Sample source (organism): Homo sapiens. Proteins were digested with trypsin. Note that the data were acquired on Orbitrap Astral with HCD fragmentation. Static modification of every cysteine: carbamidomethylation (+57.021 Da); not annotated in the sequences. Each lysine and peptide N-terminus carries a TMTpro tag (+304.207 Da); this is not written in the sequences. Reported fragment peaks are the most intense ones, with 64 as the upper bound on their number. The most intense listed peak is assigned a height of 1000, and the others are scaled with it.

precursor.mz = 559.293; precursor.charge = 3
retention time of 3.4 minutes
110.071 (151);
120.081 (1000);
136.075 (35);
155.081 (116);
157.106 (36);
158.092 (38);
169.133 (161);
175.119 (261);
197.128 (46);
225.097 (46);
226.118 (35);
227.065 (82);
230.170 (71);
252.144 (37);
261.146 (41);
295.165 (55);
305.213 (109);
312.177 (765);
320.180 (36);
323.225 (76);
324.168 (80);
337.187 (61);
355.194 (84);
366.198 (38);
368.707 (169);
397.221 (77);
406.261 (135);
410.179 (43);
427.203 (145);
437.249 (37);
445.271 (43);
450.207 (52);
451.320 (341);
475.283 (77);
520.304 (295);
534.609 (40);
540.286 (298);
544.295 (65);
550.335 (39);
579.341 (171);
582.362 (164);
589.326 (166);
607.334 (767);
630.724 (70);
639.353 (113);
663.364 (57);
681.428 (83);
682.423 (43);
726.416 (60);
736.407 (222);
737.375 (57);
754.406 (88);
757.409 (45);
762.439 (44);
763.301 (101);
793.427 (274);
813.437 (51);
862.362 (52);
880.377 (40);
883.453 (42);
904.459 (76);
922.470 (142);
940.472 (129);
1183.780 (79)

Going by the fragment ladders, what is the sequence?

The precursor at m/z 559.293, charge 3+, has a neutral mass of 1674.857 Da.

Reading the y ions from the C-terminus, with water plus a proton (19.018) as the start:
y1 175.119: +156.101 = R
y2 312.177: +137.058 = H
y3 427.203: +115.026 = D
y4 540.286: +113.083 = L/I
y5 639.353: +99.067 = V
y6 736.407: +97.054 = P
y7 793.427: +57.020 = G
y8 922.470: +129.043 = E
Intact peptide (MH+) less the final y ion: 753.39 = an unresolved gap

For the b series, read from the N-terminus and start from a proton (1.007):
b1 406.261: +405.254 = T with the terminal +304.21
b2 520.304: +114.043 = N
b3 607.334: +87.030 = S
b4 754.406: +147.072 = F
b5 883.453: +129.047 = E
b6 940.472: +57.019 = G

TNSFEGPVLDHR is the matched peptide, and its calculated mass is 1674.865 Da. The masses do not tell L from I, so that choice is not read from the ladders.

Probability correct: 99%
Ion assignments: 175.119 y_1 +R, 312.177 y_2 +H, 427.203 y_3 +D, 540.286 y_4 +L, 639.353 y_5 +V, 320.180 y_5²⁺, 736.407 y_6 +P, 368.707 y_6²⁺, 793.427 y_7 +G, 397.221 y_7²⁺, 922.470 y_8 +E, 406.261 b_1 +T, 520.304 b_2 +N, 607.334 b_3 +S, 754.406 b_4 +F, 883.453 b_5 +E, 940.472 b_6 +G, 157.106 y_1-H2O, 158.092 y_1-NH3, 410.179 y_3-NH3, 904.459 y_8-H2O, 589.326 b_3-H2O, 737.375 b_4-NH3, 579.341 a_3, 155.081 int. GP, 169.133 int. PV-CO, 197.128 int. PV, 110.071 imm. H, 120.081 imm. F, 305.213 cleaved tag